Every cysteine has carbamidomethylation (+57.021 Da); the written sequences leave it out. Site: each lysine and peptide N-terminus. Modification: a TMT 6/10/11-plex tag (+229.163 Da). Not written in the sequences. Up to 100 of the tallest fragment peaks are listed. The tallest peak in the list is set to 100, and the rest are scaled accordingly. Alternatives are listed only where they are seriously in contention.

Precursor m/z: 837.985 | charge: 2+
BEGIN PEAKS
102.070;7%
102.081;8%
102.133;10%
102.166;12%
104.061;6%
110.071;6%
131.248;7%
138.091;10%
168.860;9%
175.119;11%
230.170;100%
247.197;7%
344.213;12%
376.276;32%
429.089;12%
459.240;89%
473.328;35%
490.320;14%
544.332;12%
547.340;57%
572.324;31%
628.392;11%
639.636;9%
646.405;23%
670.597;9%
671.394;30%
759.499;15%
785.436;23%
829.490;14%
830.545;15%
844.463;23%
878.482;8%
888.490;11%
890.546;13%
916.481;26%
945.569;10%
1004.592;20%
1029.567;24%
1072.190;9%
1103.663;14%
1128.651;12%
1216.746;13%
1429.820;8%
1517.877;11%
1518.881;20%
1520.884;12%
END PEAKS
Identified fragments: y1 +K at 376.276 | y2 +N at 490.320 | y3 +G at 547.340 | y4 +V at 646.405 | y5 +L at 759.499 | y6 +M at 890.546 | y7 +N at 1004.592 | y8 +V at 1103.663 | y9 +I at 1216.746 | b1 +N at 344.213 | b2 +D at 459.240 | b3 +I at 572.324 | b4 +V at 671.394 | b5 +N at 785.436 | b6 +M at 916.481 | b7 +L at 1029.567 | b8 +V at 1128.651 | a3 at 544.332 | intact tag at 230.170
Ranked matches: {"NDIVNMLVGNK": 0.99}
Modified residues: only the fixed ones
Formula: C67[13C]8H129N17[15N]2O21S
Intensity explained: 64%
Bond coverage: 10 of 10
Residues whose order the peaks leave open: none

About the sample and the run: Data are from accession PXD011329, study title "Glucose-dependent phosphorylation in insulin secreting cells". The sample analysed here came from Rattus norvegicus. Conditions of this sample: strain: INS-1E; material: cell lysate; medium: Krebs-Ringer bicarbonate HEPES buffer; multiplexed conditions: high glucose 16.7 mM and low glucose 2.5 mM at 5, 30 and 60 min. Enzyme: trypsin. Instrument = LTQ Orbitrap Elite.